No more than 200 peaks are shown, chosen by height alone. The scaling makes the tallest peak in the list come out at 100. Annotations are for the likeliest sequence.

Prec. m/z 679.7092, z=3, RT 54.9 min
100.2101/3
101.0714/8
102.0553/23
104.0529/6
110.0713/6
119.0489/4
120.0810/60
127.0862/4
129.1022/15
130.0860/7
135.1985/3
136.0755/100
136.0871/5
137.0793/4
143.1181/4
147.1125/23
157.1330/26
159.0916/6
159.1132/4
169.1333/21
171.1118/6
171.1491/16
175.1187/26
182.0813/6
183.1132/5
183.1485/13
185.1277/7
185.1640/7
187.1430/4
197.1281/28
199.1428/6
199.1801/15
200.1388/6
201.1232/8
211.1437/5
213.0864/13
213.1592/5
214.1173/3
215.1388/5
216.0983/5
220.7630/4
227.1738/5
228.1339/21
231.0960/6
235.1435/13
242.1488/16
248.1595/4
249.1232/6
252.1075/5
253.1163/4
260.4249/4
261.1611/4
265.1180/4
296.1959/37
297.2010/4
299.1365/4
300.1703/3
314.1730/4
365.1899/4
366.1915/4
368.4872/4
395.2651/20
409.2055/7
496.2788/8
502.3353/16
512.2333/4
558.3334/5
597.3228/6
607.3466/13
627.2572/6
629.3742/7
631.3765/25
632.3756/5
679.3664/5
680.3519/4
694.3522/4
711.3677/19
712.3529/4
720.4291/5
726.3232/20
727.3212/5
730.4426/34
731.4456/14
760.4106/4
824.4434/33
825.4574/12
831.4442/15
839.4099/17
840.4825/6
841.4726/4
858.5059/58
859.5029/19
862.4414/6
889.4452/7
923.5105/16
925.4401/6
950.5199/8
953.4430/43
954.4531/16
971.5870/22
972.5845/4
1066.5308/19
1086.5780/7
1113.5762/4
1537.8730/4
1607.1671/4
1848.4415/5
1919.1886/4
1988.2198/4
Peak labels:
| m/z | ion |
|---|---|
| 858.5059 | y7 |
| 953.4430 | b8 |
| 730.4426 | y6 |
| 175.1187 | y1 |
| 631.3765 | y5 |
| 102.0553 | imm. E |
| 971.5870 | y8 |
| 726.3232 | b6 |
| 859.5029 | y7 isotope |
| 1066.5308 | b9 |
| 839.4099 | b7 |
| 502.3353 | y4 |
| 954.4531 | b8 isotope |
| 731.4456 | y6 isotope |
| 101.0714 | imm. Q |
| 889.4452 | b8-CH4SO |
| 110.0713 | imm. H |
| 104.0529 | imm. M |
| 627.2572 | b5 |
| 840.4825 | y7-H2O |
| 632.3756 | y5 isotope |
| 727.3212 | b6 isotope |
| 252.1075 | b2 |
| 365.1899 | b3 |
| 972.5845 | y8 isotope |
| 512.2333 | b4 |
| 841.4726 | y7-NH3 |
Leading candidate: NHLM[+15.9949]DVLNIIQVETLLR
Estimated probability: 0.99
Other possibilities: n/a
Chemical formula: C89H153N25O27S
Monoisotopic mass: 2036.1088 Da
Mass error: -1.5 ppm
Bond coverage: 13 of 16
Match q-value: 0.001
From protein: phosphoenolpyruvate carboxylase (PCOR1329_LOCUS59042, A0ABN9VP32)
Measured neutral mass: 2036.106 Da

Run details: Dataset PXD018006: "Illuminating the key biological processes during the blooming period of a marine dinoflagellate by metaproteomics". Sample source (organism): Prorocentrum donghaiense. Conditions of this sample: material: cells (field phytoplankton); setting: coastal sea, dinoflagellate bloom area; extract: tryptic peptides, high-pH reversed-phase fraction. The digestion used trypsin. The peptide ions were fragmented by HCD; the mass spectrometer was Q Exactive HF.